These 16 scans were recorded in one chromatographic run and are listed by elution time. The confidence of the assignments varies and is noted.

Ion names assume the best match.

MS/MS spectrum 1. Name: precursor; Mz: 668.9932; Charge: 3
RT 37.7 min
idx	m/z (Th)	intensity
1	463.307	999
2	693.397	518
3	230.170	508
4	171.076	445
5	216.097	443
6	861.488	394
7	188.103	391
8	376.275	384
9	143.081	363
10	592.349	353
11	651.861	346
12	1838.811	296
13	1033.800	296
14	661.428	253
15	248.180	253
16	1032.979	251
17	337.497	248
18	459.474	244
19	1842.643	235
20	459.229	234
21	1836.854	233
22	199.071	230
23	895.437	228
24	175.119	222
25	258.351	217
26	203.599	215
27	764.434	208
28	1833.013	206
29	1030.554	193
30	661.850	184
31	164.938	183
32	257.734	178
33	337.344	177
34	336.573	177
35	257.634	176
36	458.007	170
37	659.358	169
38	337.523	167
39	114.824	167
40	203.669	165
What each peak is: y2 at 463.307, y4 at 693.397, tag ion at 230.170, b2 at 216.097, y6 at 861.488, a2 at 188.103, y1 at 376.275, y3 at 592.349, y10^2 at 651.861, b2-NH3 at 199.071, y14^2 at 895.437, y5 at 764.434
Shortlist:
#1 NTNDEEVRDAPATESK[TMT6plex] (very high)
Protein: Secretory phospholipase A2 receptor (Pla2r1, Q62028) | Precursor neutral mass: 2003.958 Da

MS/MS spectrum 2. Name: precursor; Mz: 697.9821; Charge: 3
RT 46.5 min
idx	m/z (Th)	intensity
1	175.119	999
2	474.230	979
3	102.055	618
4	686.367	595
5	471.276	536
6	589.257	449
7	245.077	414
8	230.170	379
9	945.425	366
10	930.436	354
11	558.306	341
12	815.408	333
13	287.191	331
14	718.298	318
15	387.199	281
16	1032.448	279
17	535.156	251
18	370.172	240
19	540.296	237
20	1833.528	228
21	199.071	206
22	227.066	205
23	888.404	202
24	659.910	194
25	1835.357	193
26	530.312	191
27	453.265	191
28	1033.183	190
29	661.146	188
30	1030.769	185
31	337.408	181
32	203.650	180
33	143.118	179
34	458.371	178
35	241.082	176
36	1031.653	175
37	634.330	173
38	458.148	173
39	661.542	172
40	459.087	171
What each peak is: y1 at 175.119, y4 at 474.230, immonium E at 102.055, b5 at 686.367, b3 at 471.276, y5 at 589.257, internal-ED at 245.077, tag ion at 230.170, y9 at 945.425, b7 at 930.436, b4 at 558.306, b6 at 815.408, b1 at 287.191, y6 at 718.298, y3 at 387.199, y3-NH3 at 370.172, b4-H2O at 540.296, internal-ED-H2O at 227.066, y8 at 888.404, a4 at 530.312, b3-H2O at 453.265
Shortlist:
#1 [TMT6plex]-GPSSQEDESGGLEDSPDR at M+1 (very high)
Protein: Band 4.1-like protein 1 (Epb41l1, Q9Z2H5) | Precursor neutral mass: 2090.924 Da (M+1 peak)

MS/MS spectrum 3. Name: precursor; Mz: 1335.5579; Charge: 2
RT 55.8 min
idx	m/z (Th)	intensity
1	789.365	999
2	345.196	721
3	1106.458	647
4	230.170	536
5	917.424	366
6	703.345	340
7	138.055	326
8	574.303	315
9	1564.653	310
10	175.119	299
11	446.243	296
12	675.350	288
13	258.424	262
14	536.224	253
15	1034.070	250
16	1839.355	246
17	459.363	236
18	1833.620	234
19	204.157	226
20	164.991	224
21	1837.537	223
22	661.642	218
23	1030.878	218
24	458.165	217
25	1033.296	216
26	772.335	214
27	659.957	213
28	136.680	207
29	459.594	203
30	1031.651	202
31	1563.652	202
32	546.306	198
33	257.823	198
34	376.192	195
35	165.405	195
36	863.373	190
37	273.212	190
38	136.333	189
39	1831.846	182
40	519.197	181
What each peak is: y8 at 789.365, b1 at 345.196, b7 at 1106.458, tag ion at 230.170, y9 at 917.424, b4 at 703.345, b3 at 574.303, y14+i at 1564.653, y1 at 175.119, b2 at 446.243, a4 at 675.350, y5 at 536.224, y8-NH3 at 772.335, y14 at 1563.652, a3 at 546.306, y4 at 376.192, b5 at 863.373, y5-NH3 at 519.197
Shortlist:
#1 [TMT6plex]-DTQEC[Carbamidomethyl]QDIDEC[Carbamidomethyl]EQPGVC[Carbamidomethyl]SGGR at M+1 (very high)
Protein: Latent-transforming growth factor beta-binding protein 2 (Ltbp2, O08999) | Precursor neutral mass: 2669.101 Da (M+1 peak)

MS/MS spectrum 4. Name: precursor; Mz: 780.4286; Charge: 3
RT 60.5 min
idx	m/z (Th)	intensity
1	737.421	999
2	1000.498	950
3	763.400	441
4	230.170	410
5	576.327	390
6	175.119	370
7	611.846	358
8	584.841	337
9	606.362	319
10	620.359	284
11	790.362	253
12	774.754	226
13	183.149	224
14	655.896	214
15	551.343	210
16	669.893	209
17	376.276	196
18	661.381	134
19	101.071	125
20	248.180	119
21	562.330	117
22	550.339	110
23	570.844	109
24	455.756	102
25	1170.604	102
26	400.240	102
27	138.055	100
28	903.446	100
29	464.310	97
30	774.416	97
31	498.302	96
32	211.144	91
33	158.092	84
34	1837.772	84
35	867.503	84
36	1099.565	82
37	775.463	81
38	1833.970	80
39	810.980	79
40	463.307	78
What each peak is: y9 at 1000.498, tag ion at 230.170, b7-NH3^2 at 576.327, y1 at 175.119, b8-NH3^2 at 611.846, b7^2 at 584.841, b8^2 at 620.359, y7 at 790.362, parent-NH3^3+i at 774.754, internal-PI-CO at 183.149, b9^2 at 669.893, b9-NH3^2 at 661.381, immonium Q at 101.071, b5-NH3^2 at 455.756, y11 at 1170.604, b4^2 at 400.240, y8 at 903.446, parent-NH3^3 at 774.416, internal-PI at 211.144, y1-NH3 at 158.092, b13^2 at 867.503, y10 at 1099.565
Shortlist:
#1 [TMT6plex]-RRQEQIQAVPIANC[Carbamidomethyl]QAAR at M+1 (high)
Protein: Plectin (Plec, Q9QXS1) | Precursor neutral mass: 2338.264 Da (M+1 peak)

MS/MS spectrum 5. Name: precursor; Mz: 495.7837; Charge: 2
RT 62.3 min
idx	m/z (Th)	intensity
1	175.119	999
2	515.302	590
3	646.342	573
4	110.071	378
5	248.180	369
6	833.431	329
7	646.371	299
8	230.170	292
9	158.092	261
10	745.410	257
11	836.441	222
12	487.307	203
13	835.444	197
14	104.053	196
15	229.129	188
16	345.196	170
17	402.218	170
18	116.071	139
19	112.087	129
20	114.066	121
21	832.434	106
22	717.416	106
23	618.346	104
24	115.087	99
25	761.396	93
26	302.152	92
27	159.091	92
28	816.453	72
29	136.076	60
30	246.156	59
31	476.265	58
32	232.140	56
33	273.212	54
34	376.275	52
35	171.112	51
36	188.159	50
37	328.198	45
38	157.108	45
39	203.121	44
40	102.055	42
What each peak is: y1 at 175.119, b3 at 515.302, b4 at 646.342, y6 at 646.371, tag ion at 230.170, y1-NH3 at 158.092, b5 at 745.410, a3 at 487.307, immonium M at 104.053, y2-NH3 at 229.129, b1 at 345.196, b2 at 402.218, immonium R-NH3 at 112.087, a5 at 717.416, a4 at 618.346, internal-GIM at 302.152, b6 at 816.453, y2 at 246.156, y4 at 476.265, internal-GI at 171.112, y3-NH3 at 328.198, y1-H2O at 157.108
Shortlist:
#1 [TMT6plex]-DGIMVAR (very high)
Precursor neutral mass: 989.553 Da

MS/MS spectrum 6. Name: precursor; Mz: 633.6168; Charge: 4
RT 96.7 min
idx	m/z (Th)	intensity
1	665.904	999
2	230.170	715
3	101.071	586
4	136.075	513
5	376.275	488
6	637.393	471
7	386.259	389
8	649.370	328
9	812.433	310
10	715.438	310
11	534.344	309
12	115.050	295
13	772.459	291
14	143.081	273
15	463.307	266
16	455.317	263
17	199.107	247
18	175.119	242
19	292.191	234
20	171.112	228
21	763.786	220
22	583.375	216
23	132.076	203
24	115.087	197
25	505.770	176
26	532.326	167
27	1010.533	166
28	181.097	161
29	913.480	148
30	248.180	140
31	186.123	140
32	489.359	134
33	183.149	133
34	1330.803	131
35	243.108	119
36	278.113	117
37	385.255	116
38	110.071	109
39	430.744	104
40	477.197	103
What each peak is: y10^2 at 665.904, tag ion at 230.170, immonium Q at 101.071, immonium Y at 136.075, y9^2 at 637.393, y11^2 at 715.438, b2 at 115.050, y12^2 at 772.459, y1 at 175.119, y16^3 at 763.786, internal-QPK[TMT6plex] at 583.375, y7^2 at 532.326, y10 at 1330.803, b3 at 243.108, y3 at 385.255
Shortlist:
#1 GGQPK[TMT6plex]QYNVGPLASK[TMT6plex]YPLR (very high)
Protein: Fibronectin (Fn1, P11276) | Precursor neutral mass: 2530.438 Da

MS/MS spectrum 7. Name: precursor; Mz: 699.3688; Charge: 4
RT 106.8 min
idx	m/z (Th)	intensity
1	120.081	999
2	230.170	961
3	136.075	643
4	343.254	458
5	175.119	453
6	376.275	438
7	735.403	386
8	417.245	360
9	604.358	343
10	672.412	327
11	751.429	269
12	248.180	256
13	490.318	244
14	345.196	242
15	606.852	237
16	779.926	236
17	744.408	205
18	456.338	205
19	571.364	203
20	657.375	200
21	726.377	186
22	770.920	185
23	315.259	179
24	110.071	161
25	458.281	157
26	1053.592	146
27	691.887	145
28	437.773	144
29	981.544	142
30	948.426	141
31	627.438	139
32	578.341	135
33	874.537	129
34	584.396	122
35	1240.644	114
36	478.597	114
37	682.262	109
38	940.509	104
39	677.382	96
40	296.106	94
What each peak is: immonium F at 120.081, tag ion at 230.170, immonium Y at 136.075, y1 at 376.275, b11-H2O^2 at 735.403, y3 at 604.358, y4 at 751.429, y2 at 490.318, b8^2 at 606.852, b12^2 at 779.926, b11^2 at 744.408, b9^2 at 657.375, b12-H2O^2 at 770.920, b10-H2O^2 at 691.887, b4^2 at 437.773, b7^2 at 578.341, b4 at 874.537
Shortlist:
#1 [TMT6plex]-K[TMT6plex]GETPPSGTSSAFSSYFNNK[TMT6plex] at M+1 (very high)
Protein: Disabled homolog 2 (Dab2, P98078) | Precursor neutral mass: 2793.446 Da (M+1 peak)

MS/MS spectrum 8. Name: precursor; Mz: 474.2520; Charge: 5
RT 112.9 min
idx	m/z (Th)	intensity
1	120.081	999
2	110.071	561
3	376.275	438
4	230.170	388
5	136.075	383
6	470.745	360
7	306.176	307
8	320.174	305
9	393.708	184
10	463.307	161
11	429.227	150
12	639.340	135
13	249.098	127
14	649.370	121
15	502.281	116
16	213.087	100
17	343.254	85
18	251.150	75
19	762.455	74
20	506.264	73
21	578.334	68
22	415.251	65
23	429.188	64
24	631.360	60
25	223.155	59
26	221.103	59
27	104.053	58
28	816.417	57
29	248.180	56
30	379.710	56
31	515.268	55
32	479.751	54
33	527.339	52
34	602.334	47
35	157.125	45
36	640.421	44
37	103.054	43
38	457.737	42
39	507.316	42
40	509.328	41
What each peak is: immonium F at 120.081, immonium H at 110.071, y1 at 376.275, tag ion at 230.170, immonium Y at 136.075, b7-H2O^2 at 470.745, b4^2 at 320.174, b5^2 at 393.708, y2 at 463.307, b6^2 at 429.227, b4 at 639.340, y4 at 649.370, b3 at 502.281, internal-HL at 251.150, y5 at 762.455, b8-H2O^2 at 506.264, y3 at 578.334, b2 at 415.251, internal-YQH at 429.188, y4-H2O at 631.360, y2-H2O^2 at 223.155, b8^2 at 515.268, b7^2 at 479.751
Shortlist:
#1 [TMT6plex]-ANSHFATAFYQHLADSK[TMT6plex] at M+1 (very high)
Protein: Antithrombin-III (SERPINC1, P41361) | Precursor neutral mass: 2366.224 Da (M+1 peak)

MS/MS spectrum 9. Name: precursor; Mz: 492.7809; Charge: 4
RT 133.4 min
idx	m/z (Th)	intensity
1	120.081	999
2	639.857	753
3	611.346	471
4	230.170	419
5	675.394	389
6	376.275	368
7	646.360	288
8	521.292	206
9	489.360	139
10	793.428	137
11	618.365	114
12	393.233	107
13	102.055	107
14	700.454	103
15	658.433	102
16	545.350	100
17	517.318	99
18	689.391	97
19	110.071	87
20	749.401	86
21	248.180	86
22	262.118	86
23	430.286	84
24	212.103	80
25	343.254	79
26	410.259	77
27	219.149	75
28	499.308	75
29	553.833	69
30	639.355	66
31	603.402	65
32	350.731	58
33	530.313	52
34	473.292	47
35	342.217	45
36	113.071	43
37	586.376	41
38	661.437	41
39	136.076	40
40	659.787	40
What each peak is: immonium F at 120.081, tag ion at 230.170, y1 at 376.275, b4 at 646.360, y2 at 489.360, b5 at 793.428, a4 at 618.365, immonium E at 102.055, y4 at 700.454, b3 at 517.318, internal-FN at 262.118, b2 at 430.286, internal-NP at 212.103, b1 at 343.254, b3-H2O at 499.308, y3 at 603.402, y4^2 at 350.731, y4-NH3^2 at 342.217, y3-NH3 at 586.376
Shortlist:
#1 [TMT6plex]-LSSEFVFNNPNIK[TMT6plex] at M+1 (very high)
Precursor neutral mass: 1967.094 Da (M+1 peak)

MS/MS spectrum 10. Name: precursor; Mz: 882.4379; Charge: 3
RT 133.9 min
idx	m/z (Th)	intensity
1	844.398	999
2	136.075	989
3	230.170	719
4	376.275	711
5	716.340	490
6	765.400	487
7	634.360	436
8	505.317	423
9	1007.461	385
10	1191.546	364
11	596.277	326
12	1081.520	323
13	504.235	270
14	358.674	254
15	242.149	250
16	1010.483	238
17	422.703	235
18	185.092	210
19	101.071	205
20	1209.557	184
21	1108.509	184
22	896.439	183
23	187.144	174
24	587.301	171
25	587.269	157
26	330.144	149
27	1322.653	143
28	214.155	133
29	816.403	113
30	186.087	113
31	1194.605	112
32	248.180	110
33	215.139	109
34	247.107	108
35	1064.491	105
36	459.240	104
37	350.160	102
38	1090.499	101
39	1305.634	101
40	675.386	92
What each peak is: b5 at 844.398, immonium Y at 136.075, tag ion at 230.170, y1 at 376.275, b4 at 716.340, y4 at 765.400, y3 at 634.360, y2 at 505.317, b6 at 1007.461, b8-H2O at 1191.546, y7 at 1081.520, internal-IQ at 242.149, y6 at 1010.483, immonium Q at 101.071, b8 at 1209.557, b7 at 1108.509, y5 at 896.439, internal-TI-CO at 187.144, b3 at 587.301, parent^2 at 1322.653, internal-IQ-CO at 214.155, a5 at 816.403, internal-AN at 186.087, y8 at 1194.605, internal-TI at 215.139, y7-NH3 at 1064.491, b2 at 459.240, b7-H2O at 1090.499
Shortlist:
#1 [TMT6plex]-DNQEQYTTIQIANMMEEK[TMT6plex] at M+1 (very high)
Precursor neutral mass: 2644.292 Da (M+1 peak)

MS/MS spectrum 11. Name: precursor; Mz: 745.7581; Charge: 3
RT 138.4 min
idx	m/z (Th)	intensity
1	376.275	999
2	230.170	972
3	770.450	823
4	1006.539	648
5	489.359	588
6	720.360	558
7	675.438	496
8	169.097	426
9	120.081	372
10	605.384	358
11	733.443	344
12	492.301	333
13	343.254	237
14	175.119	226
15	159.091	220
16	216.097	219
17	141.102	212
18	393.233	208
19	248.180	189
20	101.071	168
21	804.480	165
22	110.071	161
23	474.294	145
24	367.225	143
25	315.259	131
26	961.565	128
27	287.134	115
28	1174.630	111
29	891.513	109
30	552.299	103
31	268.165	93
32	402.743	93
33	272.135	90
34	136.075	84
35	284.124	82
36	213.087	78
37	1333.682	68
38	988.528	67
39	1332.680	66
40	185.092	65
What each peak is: y1 at 376.275, tag ion at 230.170, b7 at 1006.539, y2 at 489.359, y3 at 675.438, internal-PA at 169.097, b3 at 605.384, b4 at 733.443, b2 at 492.301, immonium W at 159.091, internal-SQ at 216.097, internal-PA-CO at 141.102, b1 at 393.233, immonium Q at 101.071, b5 at 804.480, b2-H2O at 474.294, y6 at 961.565, internal-QAS at 287.134, b9 at 1174.630, b6 at 891.513, internal-PAV at 268.165, immonium Y at 136.075, internal-DPA at 284.124, internal-DP at 213.087, b7-H2O at 988.528, internal-DP-CO at 185.092
Shortlist:
#1 [TMT6plex]-YVLQASDPAVSQAWIK[TMT6plex] at M+1 (very high)
Protein: Rho guanine nucleotide exchange factor 25 (Arhgef25, Q9CWR0) | Precursor neutral mass: 2234.252 Da (M+1 peak)

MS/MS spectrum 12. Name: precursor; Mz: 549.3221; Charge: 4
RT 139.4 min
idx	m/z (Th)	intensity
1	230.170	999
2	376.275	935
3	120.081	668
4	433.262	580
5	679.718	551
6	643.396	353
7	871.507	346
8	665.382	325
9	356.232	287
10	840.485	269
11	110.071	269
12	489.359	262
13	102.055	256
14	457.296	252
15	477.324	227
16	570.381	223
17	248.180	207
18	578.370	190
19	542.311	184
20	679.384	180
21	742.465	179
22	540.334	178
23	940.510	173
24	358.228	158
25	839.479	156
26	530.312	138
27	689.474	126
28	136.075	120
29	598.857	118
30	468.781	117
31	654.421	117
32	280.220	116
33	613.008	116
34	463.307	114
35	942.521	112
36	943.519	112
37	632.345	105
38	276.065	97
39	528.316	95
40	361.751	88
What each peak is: tag ion at 230.170, y1 at 376.275, immonium F at 120.081, b3^2 at 433.262, y10^2 at 665.382, y2 at 489.359, b5^2 at 542.311, y4 at 689.474, immonium Y at 136.075, b6^2 at 598.857, b4^2 at 468.781
Shortlist:
#1 [TMT6plex]-K[TMT6plex]YDAFLASESLIK[TMT6plex], carrying a sodium ion in place of a proton (+21.982 Da) at an undetermined site (high)
Protein: Large ribosomal subunit protein uL1 (Rpl10a, P53026) | Precursor neutral mass: 2193.259 Da

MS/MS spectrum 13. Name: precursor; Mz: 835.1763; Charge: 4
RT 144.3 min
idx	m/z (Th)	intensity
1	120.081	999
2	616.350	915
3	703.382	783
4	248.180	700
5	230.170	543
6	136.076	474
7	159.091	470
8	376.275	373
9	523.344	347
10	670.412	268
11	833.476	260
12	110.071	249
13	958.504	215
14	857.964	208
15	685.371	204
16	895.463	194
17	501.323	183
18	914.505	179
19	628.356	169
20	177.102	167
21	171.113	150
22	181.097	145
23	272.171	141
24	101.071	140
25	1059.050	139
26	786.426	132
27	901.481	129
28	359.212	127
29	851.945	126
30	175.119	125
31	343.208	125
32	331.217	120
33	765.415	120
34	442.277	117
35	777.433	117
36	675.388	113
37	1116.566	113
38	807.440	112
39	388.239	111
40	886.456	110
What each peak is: immonium F at 120.081, tag ion at 230.170, immonium Y at 136.076, immonium W at 159.091, y1 at 376.275, y2 at 523.344, y3 at 670.412, y4 at 833.476, immonium Q at 101.071, b1 at 359.212, a1 at 331.217, b5 at 777.433
Shortlist:
#1 [TMT6plex]-ELFTGVPDRPSAAMSWQ[Deamidated]DGQVYFFK[TMT6plex] at M+2 (low)
#2 [TMT6plex]-ELFTGVPDRPSAAMSWQDGQ[Deamidated]VYFFK[TMT6plex] at M+2 (very low)
#3 [TMT6plex]-ELFTGVPDRPSAAMSWQDGQVYFFK[TMT6plex] at M+3 (very low)
Either deamidation, or the instrument picked a heavier isotope.
Protein: Matrix metalloproteinase-19 (Mmp19, Q9JHI0) | Precursor neutral mass: 3336.676 Da (M+2 peak)

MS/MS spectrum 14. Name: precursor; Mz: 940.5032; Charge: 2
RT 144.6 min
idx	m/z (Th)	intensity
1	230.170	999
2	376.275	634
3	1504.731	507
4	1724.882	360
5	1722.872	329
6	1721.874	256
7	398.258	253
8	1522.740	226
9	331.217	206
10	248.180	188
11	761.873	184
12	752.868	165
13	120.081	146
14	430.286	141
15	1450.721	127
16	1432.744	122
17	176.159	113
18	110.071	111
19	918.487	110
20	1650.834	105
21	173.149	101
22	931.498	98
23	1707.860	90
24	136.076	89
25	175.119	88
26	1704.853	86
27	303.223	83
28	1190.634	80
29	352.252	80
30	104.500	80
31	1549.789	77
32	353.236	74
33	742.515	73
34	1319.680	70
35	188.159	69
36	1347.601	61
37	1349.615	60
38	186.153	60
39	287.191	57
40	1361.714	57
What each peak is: tag ion at 230.170, y1 at 376.275, b11 at 1504.731, b1 at 331.217, immonium F at 120.081, b2 at 430.286, y10 at 1450.721, parent-H2O^2 at 931.498, a1 at 303.223, y8 at 1190.634, y11 at 1549.789, y9 at 1319.680
Shortlist:
#1 [TMT6plex]-TVMENFVAFVDK[TMT6plex] and a sodium ion in place of a proton (+21.982 Da), position not fixed by the fragments (low)
Precursor neutral mass: 1878.992 Da

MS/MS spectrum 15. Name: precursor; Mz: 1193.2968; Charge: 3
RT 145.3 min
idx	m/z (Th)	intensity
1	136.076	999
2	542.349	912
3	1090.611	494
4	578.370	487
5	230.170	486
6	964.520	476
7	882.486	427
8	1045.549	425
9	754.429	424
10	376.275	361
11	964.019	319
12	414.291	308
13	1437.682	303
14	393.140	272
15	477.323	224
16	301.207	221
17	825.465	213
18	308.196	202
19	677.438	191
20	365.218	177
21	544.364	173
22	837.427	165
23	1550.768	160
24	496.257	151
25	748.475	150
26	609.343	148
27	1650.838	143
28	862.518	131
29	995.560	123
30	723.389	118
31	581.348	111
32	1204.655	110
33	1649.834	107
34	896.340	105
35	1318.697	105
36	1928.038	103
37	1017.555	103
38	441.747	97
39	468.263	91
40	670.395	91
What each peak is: immonium Y at 136.076, b3 at 542.349, y8 at 1090.611, y3 at 578.370, tag ion at 230.170, y16^2+i at 964.520, b7 at 882.486, b8 at 1045.549, b5 at 754.429, y1 at 376.275, y16^2 at 964.019, b2 at 414.291, b11 at 1437.682, internal-YND at 393.140, y2 at 477.323, b1 at 301.207, b6 at 825.465, internal-PPI at 308.196, y4 at 677.438, internal-PPIG at 365.218, b12 at 1550.768, internal-PPIGM at 496.257, y5 at 748.475, internal-PPIGML at 609.343, b13+i at 1650.838, y6 at 862.518, y9 at 1204.655, b13 at 1649.834, y10 at 1318.697, a8 at 1017.555
Shortlist:
#1 [TMT6plex]-AIQPDAGYYNDLVPPIGMLNNPMNAVTTK[TMT6plex] at M+2 (very high)
Protein: pre-mRNA 3' end processing protein WDR33 (Wdr33, Q8K4P0) | Precursor neutral mass: 3576.869 Da (M+2 peak)

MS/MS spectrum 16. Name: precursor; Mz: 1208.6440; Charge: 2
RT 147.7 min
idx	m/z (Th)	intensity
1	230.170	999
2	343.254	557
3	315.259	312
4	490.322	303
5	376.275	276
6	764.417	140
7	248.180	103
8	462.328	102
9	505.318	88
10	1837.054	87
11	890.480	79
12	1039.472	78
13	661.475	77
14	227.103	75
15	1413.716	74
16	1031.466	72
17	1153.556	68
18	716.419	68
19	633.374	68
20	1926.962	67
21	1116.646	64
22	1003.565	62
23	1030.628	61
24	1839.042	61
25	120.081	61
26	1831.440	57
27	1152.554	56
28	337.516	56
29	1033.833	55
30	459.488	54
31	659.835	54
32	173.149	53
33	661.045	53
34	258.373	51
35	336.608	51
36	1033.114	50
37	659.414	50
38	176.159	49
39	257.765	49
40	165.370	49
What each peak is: tag ion at 230.170, b1 at 343.254, a1 at 315.259, b2 at 490.322, y1 at 376.275, y4 at 764.417, a2 at 462.328, y2 at 505.318, b6 at 890.480, y6 at 1039.472, internal-PE at 227.103, y7+i at 1153.556, b4 at 716.419, y3 at 633.374, b8 at 1116.646, b7 at 1003.565, immonium F at 120.081, y7 at 1152.554
Shortlist:
#1 [TMT6plex]-IFPESSILFLC[Carbamidomethyl]DMQEK[TMT6plex] at M+1 (very high)
Protein: Isochorismatase domain-containing protein 2B (Isoc2b, Q9DCC7) | Precursor neutral mass: 2415.273 Da (M+1 peak)

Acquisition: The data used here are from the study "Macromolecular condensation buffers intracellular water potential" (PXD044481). The sample derives from Mus musculus. Recorded for this sample: material: primary lung fibroblasts; tmt channels: control, hypoosmotic, hyperosmotic, low temperature, high temperature (duplicates) mixed in one run. Digestion: trypsin. Note that the data were acquired on Q Exactive with HCD fragmentation.